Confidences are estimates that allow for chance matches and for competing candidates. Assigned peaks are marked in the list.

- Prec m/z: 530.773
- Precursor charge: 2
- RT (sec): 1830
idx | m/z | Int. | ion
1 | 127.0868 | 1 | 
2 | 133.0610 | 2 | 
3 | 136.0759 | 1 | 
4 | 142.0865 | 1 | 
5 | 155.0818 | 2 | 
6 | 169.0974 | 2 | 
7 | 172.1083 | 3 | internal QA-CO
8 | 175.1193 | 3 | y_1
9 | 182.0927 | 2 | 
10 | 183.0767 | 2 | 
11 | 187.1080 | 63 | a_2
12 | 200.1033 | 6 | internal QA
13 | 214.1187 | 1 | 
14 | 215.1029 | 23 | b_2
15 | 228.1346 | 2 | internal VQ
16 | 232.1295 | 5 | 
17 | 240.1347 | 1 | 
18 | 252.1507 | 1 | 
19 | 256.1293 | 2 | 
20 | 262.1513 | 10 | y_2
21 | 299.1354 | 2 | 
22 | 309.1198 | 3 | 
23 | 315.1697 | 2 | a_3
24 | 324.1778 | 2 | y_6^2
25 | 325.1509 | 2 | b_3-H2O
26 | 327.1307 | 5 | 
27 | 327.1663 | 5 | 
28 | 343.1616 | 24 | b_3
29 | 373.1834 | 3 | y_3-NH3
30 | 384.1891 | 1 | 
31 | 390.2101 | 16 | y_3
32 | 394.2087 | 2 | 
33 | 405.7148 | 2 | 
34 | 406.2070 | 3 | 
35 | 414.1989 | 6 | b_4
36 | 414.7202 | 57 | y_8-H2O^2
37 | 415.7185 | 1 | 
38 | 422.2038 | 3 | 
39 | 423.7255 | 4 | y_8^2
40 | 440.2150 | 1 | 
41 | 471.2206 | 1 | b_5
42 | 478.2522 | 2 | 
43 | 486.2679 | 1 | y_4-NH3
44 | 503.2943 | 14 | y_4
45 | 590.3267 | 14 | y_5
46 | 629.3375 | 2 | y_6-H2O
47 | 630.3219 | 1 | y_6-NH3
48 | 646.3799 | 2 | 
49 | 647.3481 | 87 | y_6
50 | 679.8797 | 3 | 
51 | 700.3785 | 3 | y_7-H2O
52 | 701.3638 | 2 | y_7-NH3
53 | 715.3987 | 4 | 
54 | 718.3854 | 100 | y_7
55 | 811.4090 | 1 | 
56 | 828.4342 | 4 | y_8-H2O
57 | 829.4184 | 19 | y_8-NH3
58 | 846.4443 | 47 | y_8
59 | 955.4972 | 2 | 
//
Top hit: DVQAGSLQSR - confident, 99%
Modifications: none
Molecular formula: C42H73N15O17
Theoretical neutral mass: 1059.5309 Da
Backbone bonds with an ion: 8 of 9
Source protein: Transcription factor 7-like 2 (TCF7L2, Q9NQB0)
Location: 160-169
Protein's organism: Homo sapiens
Precursor neutral mass: 1059.531 Da

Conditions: Material from Homo sapiens was analysed. The peptides under study were measured in the absence of a protease digestion step. The peptide ions were fragmented by HCD; the mass spectrometer was Orbitrap Fusion Lumos.